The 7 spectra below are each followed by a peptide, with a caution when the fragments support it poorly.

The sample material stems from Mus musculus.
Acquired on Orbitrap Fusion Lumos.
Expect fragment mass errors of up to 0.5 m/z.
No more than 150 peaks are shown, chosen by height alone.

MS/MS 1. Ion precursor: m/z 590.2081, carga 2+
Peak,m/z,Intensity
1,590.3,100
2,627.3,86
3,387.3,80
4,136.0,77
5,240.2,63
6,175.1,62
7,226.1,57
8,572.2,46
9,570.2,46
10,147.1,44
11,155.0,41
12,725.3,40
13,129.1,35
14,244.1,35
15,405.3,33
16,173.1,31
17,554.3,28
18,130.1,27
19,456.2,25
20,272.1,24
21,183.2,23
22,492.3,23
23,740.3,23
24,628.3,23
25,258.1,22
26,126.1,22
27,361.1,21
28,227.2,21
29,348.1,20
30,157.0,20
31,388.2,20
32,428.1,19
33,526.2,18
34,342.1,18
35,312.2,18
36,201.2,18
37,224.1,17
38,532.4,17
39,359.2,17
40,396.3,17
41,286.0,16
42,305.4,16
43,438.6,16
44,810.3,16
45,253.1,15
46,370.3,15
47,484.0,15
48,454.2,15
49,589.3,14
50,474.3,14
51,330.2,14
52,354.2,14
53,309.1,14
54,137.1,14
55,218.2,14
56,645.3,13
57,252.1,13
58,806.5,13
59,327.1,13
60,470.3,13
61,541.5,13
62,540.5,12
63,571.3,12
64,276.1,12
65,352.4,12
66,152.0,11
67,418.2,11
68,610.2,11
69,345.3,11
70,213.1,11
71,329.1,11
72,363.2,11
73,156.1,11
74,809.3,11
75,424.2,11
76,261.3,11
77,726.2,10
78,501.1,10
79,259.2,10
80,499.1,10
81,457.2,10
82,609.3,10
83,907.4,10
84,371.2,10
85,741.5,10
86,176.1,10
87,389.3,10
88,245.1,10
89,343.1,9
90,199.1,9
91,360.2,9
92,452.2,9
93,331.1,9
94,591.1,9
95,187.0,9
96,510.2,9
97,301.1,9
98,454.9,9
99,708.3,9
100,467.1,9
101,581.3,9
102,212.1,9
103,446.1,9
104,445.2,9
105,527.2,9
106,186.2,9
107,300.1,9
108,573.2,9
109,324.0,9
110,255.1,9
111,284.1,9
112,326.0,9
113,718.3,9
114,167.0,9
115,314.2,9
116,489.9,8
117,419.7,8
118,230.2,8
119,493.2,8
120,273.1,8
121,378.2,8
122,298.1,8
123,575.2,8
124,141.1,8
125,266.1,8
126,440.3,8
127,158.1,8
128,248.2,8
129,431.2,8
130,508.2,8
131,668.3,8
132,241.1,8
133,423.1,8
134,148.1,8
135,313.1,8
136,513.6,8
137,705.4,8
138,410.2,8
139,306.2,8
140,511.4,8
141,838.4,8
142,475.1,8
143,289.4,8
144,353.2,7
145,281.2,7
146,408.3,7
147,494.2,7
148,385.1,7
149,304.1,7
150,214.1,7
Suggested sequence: SS(ph)SLGNS(ph)PDR
ID confidence: 50%
Runners-up: S(ph)SSLGNS(ph)PDR 35%; SSS(ph)LGNS(ph)PDR 15%
The fragments leave the site open.
Marked peaks for the leading candidate: {"627.3": "y6-H3PO4", "387.3": "y3", "175.1": "y1", "570.2": "y5-H3PO4", "725.3": "y6", "244.1": "b3-H3PO4", "554.3": "y4", "456.2": "y4-H3PO4", "740.3": "y7-H3PO4", "628.3": "y6-H3PO4 iso1", "157.0": "b2-H3PO4 or y1-H2O", "388.2": "y3 iso1", "342.1": "b3", "571.3": "y5-H3PO4 iso1", "726.2": "y6 iso1", "457.2": "y4-H3PO4 iso1", "907.4": "b9-H3PO4 or y8-H2O", "741.5": "y7-H3PO4 iso1", "581.3": "prec-H2O²⁺", "324.0": "b3-H2O", "255.1": "b2", "668.3": "y5", "838.4": "y7"}

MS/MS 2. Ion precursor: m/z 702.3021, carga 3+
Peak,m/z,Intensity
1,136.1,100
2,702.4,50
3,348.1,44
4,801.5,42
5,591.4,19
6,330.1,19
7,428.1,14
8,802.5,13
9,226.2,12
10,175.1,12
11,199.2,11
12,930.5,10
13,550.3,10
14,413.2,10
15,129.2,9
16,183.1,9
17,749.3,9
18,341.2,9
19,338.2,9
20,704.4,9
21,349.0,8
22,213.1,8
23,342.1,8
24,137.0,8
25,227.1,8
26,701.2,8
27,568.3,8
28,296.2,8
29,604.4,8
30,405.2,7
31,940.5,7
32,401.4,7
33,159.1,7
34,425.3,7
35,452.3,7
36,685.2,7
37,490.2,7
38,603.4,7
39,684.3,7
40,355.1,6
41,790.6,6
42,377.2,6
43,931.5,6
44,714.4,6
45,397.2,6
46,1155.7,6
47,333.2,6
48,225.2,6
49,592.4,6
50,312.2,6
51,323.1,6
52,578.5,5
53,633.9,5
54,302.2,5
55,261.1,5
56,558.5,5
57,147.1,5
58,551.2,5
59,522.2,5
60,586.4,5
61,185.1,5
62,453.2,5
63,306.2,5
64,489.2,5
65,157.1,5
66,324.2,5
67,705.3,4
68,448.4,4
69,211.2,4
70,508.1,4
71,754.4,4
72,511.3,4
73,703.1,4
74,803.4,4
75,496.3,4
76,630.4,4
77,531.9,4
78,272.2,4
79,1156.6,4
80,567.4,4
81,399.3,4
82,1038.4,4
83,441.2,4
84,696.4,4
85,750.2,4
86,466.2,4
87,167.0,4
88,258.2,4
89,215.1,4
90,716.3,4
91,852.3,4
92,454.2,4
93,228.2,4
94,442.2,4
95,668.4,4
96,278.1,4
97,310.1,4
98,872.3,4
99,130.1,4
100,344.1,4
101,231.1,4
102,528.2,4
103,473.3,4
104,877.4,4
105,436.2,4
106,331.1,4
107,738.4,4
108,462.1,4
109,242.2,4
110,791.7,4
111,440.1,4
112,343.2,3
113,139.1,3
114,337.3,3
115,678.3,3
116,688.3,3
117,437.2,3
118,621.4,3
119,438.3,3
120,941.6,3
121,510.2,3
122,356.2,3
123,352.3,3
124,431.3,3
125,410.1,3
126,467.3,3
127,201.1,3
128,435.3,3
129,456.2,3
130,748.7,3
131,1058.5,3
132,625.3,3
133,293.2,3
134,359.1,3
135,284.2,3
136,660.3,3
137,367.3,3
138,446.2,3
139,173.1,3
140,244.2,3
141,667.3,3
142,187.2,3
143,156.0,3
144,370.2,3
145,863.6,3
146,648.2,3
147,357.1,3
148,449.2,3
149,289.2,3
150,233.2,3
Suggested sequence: S(ph)PYT(ph)PDEPKEPIWVMR
ID confidence: 90%
Runners-up: SPY(ph)T(ph)PDEPKEPIWVMR 5%
The fragments leave the site open.
Marked peaks for the leading candidate: {"136.1": "immonium Y", "801.5": "y6", "591.4": "y4", "330.1": "b3-H3PO4", "428.1": "b3", "802.5": "y6 iso1", "175.1": "y1", "930.5": "y7", "704.4": "y5", "159.1": "immonium W", "931.5": "y7 iso1", "1155.7": "y9", "592.4": "y4 iso1", "306.2": "y2", "705.3": "y5 iso1", "1156.6": "y9 iso1", "852.3": "b7-H3PO4"}

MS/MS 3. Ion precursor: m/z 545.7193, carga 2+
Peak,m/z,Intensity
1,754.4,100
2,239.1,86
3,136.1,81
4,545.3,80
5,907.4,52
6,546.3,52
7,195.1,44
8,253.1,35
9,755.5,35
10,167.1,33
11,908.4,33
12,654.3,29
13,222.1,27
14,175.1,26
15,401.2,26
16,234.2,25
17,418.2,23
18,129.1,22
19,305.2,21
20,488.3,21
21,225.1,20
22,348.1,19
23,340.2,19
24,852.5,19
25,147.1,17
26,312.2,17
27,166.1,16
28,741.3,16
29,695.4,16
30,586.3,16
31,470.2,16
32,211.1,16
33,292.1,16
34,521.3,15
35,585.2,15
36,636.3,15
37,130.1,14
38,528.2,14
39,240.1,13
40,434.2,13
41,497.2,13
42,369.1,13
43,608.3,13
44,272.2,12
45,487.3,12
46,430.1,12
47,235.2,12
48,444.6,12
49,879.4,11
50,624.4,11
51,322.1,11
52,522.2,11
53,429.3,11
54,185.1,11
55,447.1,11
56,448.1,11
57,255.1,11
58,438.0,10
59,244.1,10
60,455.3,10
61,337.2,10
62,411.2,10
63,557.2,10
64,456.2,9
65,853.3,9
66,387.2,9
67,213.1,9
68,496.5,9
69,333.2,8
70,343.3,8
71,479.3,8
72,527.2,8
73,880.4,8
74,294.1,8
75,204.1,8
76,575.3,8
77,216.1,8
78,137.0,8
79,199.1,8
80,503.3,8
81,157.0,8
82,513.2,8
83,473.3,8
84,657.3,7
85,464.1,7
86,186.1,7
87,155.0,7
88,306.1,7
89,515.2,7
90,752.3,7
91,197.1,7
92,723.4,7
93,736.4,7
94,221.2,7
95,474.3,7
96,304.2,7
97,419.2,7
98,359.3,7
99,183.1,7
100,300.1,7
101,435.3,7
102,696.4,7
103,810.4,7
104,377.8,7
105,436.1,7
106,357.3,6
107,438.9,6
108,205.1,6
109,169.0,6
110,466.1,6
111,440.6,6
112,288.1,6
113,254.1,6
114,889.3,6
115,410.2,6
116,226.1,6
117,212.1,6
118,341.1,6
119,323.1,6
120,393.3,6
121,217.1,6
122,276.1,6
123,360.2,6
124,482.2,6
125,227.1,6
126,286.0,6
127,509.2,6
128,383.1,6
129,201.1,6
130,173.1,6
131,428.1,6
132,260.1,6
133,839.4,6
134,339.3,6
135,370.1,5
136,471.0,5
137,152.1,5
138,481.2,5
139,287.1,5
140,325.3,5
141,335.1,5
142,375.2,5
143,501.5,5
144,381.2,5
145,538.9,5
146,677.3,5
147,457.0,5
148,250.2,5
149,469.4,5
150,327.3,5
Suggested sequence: no confident match

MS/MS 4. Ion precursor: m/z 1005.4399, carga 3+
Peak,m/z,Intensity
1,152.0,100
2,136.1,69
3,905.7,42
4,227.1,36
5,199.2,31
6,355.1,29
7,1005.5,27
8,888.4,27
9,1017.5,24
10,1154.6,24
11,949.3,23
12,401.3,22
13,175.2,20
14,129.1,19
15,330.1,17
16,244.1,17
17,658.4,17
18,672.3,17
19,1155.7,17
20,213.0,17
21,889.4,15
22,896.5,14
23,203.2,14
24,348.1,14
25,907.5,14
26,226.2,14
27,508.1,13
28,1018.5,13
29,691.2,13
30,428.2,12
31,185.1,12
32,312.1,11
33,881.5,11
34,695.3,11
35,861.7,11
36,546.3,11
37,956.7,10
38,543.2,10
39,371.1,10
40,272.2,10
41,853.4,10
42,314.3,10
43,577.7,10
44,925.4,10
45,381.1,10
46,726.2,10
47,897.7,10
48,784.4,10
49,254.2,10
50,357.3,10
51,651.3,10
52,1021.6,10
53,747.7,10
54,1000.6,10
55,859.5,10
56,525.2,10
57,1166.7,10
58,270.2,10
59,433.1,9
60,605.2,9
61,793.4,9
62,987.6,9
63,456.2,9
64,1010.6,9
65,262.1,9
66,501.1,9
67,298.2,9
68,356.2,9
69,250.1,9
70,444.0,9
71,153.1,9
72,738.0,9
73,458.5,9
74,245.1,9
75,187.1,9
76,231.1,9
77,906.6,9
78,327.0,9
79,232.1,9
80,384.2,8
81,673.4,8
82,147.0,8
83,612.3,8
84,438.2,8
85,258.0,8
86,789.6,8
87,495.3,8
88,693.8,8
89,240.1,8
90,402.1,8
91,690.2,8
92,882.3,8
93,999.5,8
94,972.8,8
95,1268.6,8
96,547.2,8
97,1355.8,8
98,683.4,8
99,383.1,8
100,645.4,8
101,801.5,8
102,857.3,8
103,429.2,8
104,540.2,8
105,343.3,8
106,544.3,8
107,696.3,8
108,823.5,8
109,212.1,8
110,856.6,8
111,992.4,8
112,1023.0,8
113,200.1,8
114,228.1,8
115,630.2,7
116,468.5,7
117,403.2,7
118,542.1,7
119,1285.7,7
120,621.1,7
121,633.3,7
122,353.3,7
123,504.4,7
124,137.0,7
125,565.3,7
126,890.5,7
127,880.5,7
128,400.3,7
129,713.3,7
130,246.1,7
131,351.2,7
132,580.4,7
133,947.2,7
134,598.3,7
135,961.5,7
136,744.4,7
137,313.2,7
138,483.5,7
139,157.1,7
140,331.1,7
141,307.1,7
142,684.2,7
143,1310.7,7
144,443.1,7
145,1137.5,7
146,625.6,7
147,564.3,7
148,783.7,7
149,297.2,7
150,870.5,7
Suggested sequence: unknown

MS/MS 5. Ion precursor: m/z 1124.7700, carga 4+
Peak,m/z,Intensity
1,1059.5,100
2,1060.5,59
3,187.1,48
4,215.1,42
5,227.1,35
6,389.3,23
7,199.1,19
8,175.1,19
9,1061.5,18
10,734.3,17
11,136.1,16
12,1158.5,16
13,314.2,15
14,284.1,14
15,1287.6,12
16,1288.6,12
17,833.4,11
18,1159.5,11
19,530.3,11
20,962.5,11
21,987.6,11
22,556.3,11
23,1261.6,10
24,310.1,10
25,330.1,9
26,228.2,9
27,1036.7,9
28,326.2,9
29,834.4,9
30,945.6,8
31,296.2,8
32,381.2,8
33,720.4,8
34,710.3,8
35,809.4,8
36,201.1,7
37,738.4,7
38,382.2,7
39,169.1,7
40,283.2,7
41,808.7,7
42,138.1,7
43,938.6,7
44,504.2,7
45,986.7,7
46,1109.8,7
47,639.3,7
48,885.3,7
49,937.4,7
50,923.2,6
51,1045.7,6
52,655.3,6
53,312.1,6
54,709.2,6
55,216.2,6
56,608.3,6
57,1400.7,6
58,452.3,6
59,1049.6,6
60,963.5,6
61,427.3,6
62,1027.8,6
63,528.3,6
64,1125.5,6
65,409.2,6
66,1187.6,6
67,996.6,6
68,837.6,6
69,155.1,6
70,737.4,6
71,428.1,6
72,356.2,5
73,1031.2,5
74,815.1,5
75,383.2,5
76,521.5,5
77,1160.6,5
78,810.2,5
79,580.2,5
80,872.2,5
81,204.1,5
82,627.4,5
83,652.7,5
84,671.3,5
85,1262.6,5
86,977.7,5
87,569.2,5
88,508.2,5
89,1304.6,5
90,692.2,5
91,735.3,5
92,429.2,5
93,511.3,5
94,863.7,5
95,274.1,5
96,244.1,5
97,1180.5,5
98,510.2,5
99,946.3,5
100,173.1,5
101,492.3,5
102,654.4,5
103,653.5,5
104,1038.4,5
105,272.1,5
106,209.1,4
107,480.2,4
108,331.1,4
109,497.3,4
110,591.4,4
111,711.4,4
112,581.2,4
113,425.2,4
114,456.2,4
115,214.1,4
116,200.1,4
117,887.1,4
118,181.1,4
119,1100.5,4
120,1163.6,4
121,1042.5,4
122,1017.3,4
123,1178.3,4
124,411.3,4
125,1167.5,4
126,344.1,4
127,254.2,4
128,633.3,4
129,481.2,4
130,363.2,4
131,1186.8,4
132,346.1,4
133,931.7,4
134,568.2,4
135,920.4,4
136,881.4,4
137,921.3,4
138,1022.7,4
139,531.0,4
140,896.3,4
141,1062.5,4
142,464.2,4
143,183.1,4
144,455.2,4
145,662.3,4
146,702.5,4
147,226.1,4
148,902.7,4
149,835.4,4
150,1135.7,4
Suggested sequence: no peptide assigned

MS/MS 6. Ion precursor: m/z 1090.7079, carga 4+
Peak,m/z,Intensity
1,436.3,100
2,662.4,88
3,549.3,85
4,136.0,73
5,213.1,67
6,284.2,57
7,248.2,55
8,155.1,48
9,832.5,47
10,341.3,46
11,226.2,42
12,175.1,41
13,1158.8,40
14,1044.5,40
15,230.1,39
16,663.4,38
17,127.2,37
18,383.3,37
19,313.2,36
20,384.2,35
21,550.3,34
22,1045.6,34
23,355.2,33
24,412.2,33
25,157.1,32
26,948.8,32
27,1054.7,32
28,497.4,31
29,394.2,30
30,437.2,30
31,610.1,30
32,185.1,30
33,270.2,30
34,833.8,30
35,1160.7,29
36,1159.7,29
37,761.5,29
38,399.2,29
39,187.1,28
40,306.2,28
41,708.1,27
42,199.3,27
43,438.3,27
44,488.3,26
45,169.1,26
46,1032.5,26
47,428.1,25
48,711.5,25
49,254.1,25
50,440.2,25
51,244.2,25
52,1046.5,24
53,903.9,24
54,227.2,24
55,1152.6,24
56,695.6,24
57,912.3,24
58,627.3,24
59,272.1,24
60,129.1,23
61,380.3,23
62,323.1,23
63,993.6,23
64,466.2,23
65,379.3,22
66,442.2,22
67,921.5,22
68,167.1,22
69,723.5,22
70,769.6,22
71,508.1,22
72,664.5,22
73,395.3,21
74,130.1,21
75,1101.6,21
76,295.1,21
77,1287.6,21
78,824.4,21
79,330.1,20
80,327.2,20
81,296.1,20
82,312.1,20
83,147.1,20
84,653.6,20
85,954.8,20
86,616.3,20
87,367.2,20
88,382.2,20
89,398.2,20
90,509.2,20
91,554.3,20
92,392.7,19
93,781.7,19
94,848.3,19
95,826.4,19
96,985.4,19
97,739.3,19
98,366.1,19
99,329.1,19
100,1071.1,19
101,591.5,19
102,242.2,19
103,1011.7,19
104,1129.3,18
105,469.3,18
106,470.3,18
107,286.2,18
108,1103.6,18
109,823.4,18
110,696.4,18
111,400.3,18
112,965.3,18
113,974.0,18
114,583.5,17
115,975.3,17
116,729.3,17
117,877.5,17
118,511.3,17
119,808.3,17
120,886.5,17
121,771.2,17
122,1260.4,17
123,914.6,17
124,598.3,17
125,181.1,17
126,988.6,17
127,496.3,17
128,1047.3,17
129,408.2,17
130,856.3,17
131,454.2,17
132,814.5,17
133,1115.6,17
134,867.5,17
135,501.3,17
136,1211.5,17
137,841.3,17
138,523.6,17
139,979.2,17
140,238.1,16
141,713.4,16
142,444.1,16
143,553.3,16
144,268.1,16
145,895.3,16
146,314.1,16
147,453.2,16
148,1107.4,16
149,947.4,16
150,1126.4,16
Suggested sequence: not identified

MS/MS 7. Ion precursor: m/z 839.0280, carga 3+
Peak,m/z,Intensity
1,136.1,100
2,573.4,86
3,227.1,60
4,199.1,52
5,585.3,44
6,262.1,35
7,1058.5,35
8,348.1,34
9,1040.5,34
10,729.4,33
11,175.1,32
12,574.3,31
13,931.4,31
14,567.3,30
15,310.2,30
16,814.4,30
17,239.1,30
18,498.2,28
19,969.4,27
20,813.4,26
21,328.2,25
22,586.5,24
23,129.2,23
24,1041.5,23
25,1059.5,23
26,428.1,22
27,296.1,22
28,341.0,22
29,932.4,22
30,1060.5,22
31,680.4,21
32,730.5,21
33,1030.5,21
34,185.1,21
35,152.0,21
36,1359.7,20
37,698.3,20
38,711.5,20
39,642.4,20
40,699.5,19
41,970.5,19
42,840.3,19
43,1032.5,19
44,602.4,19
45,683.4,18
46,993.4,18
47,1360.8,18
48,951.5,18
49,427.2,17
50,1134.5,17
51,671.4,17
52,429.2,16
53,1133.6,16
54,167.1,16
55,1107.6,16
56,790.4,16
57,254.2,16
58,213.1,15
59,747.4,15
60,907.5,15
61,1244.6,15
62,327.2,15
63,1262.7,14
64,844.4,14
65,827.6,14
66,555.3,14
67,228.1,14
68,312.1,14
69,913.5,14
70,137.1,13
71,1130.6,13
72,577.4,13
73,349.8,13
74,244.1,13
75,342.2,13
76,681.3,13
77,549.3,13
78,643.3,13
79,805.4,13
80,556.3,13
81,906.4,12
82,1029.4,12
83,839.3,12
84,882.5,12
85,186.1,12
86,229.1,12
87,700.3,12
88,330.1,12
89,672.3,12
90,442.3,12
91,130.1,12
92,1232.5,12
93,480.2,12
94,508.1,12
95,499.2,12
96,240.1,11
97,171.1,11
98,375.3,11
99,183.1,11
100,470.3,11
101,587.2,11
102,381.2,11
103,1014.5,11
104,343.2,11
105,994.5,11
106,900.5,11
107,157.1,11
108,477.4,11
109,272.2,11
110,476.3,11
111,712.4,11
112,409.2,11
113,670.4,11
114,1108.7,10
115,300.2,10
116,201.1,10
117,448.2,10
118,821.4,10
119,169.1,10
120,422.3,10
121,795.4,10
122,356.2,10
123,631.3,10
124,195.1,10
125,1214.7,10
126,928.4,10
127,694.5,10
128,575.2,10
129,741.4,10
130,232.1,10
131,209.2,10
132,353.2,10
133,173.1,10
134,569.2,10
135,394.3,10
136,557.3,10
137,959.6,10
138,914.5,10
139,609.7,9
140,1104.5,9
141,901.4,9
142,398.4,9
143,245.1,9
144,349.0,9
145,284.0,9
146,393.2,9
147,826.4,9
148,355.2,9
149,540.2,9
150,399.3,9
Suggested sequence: HTGMASIDSSAPETTS(ph)DSSPTLSR
ID confidence: 60%
Runners-up: HTGMASIDSSAPETTSDSS(ph)PTLSR 25%; HTGMASIDSSAPETTSDS(ph)SPTLSR 10%
The fragments leave the site open.
Marked peaks for the leading candidate: {"573.4": "y5", "585.3": "b6", "262.1": "y2", "1058.5": "b11", "1040.5": "b11-H2O", "729.4": "y13²⁺", "175.1": "y1", "574.3": "y5 iso1", "931.4": "y9-H3PO4", "567.3": "y11-H3PO4²⁺ or b6-H2O", "239.1": "b2", "498.2": "b5", "969.4": "b10-H2O", "813.4": "b8", "1041.5": "b11-H2O iso1", "1059.5": "b11 iso1", "296.1": "b3", "932.4": "y9-H3PO4 iso1", "680.4": "b7-H2O or y13-H3PO4²⁺", "698.3": "b7", "642.4": "y6-H2O", "970.5": "b10-H2O iso1", "1032.5": "y10-H3PO4", "427.2": "b4", "1133.6": "y11-H3PO4", "747.4": "y7", "844.4": "y8-H2O", "827.6": "b16²⁺", "1130.6": "y10", "349.8": "b7²⁺", "244.1": "y2-H2O", "1029.4": "y9", "480.2": "b5-H2O", "499.2": "b5 iso1", "375.3": "y3", "157.1": "y1-H2O", "476.3": "y4", "795.4": "b8-H2O", "928.4": "b18²⁺"}